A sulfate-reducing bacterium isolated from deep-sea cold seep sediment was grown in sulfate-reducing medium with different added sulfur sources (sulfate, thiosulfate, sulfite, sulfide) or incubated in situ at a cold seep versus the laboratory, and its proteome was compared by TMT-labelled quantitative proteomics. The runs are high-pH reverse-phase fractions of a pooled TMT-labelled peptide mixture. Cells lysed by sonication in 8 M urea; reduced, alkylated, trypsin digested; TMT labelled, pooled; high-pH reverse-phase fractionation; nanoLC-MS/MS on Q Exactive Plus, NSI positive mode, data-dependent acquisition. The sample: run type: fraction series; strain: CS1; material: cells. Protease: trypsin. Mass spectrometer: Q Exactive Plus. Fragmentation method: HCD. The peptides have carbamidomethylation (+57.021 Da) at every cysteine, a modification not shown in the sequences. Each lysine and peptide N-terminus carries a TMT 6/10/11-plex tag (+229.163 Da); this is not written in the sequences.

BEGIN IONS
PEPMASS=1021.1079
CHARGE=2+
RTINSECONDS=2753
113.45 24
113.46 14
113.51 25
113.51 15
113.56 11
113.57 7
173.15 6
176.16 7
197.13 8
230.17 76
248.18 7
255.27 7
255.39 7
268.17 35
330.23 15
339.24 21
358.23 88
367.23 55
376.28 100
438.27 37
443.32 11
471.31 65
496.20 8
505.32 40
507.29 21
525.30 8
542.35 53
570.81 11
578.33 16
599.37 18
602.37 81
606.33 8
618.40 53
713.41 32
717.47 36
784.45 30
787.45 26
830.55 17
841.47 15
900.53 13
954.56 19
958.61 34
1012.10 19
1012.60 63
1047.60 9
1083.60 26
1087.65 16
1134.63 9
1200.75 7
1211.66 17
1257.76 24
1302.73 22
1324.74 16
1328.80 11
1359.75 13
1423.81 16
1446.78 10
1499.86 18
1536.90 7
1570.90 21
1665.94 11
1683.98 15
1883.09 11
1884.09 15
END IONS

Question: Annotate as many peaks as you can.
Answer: 230.17 [tag ion], 330.23 [a1], 358.23 [b1], 376.28 [y1], 443.32 [a2], 471.31 [b2], 505.32 [y2], 542.35 [b3], 599.37 [b4], 618.40 [y3], 713.41 [b5], 717.47 [y4], 784.45 [b6], 830.55 [y5], 841.47 [b7], 954.56 [b8], 958.61 [y7], 1012.10 [precursor-18^2], 1012.60 [precursor-17^2], 1083.60 [b9], 1087.65 [y8], 1200.75 [y9], 1211.66 [b11], 1257.76 [y10], 1324.74 [b12], 1328.80 [y11], 1423.81 [b13], 1499.86 [y13], 1536.90 [b14], 1570.90 [y14], 1665.94 [b15], 1683.98 [y15]

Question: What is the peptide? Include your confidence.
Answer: QIAGNAGLEGAIVLEK - almost certain

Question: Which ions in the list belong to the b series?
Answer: b1, b2, b3, b4, b5, b6, b7, b8, b9, b11, b12, b13, b14 and b15.

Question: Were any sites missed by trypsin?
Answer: The peptide contains none.